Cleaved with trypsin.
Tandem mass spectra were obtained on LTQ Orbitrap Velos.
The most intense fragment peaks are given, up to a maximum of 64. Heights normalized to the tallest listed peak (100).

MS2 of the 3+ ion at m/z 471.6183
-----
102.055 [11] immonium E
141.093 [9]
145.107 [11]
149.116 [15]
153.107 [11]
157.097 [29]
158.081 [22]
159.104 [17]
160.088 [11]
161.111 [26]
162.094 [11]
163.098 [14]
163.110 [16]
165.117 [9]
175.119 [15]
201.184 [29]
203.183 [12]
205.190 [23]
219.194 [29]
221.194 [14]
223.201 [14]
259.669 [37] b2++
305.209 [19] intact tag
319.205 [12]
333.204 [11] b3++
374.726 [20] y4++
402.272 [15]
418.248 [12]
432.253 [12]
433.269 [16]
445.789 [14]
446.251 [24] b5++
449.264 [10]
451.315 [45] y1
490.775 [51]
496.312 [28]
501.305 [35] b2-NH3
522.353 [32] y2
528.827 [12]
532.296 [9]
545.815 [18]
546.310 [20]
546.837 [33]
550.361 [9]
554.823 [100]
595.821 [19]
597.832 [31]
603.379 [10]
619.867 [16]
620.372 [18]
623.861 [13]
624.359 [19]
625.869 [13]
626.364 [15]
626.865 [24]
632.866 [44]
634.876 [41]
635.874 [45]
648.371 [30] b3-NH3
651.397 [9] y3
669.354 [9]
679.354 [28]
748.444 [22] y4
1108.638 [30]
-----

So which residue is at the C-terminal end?
Residue: lysine (K).

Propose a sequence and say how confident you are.
(itraq8)-GRFPEAK(itraq8)
Probability: 0.99

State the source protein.
Uncharacterized protein (Sar1a, B7FXX2), residues 101 to 107.

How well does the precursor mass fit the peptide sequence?
Calc. m/z 471.6205, error -4.7 ppm.

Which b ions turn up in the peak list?
b2, b3 and b5.